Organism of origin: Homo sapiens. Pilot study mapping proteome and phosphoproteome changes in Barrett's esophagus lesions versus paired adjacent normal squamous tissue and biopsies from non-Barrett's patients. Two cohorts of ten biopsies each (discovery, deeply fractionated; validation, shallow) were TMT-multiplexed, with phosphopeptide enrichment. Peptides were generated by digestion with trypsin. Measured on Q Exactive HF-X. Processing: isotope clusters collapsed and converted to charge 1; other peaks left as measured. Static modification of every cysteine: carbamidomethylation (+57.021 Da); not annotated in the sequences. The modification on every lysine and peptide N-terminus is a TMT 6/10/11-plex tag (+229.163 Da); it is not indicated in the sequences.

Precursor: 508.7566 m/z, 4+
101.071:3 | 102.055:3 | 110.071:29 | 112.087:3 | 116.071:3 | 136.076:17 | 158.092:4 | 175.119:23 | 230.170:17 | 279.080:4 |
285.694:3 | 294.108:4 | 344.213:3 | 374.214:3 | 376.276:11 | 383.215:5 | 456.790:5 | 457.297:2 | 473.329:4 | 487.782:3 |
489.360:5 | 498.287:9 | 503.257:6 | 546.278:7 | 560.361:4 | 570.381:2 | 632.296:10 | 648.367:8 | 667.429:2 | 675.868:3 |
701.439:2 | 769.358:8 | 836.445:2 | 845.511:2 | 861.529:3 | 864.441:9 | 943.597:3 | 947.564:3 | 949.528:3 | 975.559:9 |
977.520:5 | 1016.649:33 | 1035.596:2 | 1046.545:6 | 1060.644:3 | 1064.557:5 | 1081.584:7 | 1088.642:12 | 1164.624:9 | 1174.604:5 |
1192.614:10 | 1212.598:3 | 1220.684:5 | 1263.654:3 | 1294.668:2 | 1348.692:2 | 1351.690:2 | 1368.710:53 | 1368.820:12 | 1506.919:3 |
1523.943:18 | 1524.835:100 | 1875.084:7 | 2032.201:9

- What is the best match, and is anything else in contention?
  RFDSELSQAHEEAQR, 0.99

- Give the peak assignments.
  175.119 [y1 +R]; 374.214 [y3 +AQ]; 503.257 [y4 +E]; 632.296 [y5 +E]; 769.358 [y6 +H]; 648.367 [b3 +RFD]; 864.441 [b5 +SE]; 977.520 [b6 +L]; 1064.557 [b7 +S]; 1192.614 [b8 +Q]; 1263.654 [b9 +A]; 158.092 [y1-NH3]; 1046.545 [b7-H2O]; 1174.604 [b8-H2O]; 836.445 [a5]; 949.528 [a6]; 1164.624 [a8]; 101.071 [immonium Q]; 102.055 [immonium E]; 110.071 [immonium H]; 112.087 [immonium R-NH3]; 230.170 [intact tag]

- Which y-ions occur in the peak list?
  y1, y3, y4, y5 and y6.